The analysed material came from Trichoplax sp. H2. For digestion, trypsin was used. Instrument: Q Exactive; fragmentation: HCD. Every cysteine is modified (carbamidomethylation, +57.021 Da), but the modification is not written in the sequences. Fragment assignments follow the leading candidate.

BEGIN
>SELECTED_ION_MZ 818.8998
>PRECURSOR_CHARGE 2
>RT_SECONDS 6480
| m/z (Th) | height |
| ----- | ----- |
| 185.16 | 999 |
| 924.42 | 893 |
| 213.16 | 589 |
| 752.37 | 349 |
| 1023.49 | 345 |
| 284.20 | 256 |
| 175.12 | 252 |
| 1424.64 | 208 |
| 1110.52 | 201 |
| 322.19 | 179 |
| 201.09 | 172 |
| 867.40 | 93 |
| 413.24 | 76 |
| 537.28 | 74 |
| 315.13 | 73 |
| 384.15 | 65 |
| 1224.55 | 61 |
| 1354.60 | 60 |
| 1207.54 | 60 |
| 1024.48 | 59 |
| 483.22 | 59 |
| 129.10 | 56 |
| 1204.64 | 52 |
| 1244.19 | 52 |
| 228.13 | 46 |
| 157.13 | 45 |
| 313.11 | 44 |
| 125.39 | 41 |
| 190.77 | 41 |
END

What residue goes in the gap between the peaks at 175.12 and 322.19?
It works out to 147.07, which fits phenylalanine (F) (residue mass 147.07).

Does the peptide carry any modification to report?
None.

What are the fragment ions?
185.16 = a2 | 924.42 = y8 | 213.16 = b2 | 752.37 = y6 | 1023.49 = y9 | 284.20 = b3 | 175.12 = y1 | 1424.64 = y13 | 1110.52 = y10 | 322.19 = y2 | 201.09 = int. AE | 867.40 = y7 | 413.24 = b4 | 537.28 = y4 | 315.13 = int. AEN | 1224.55 = y11 | 1207.54 = y11-NH3

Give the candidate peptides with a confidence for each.
1) VIAENSVGDSQSQFR (confidence 0.99)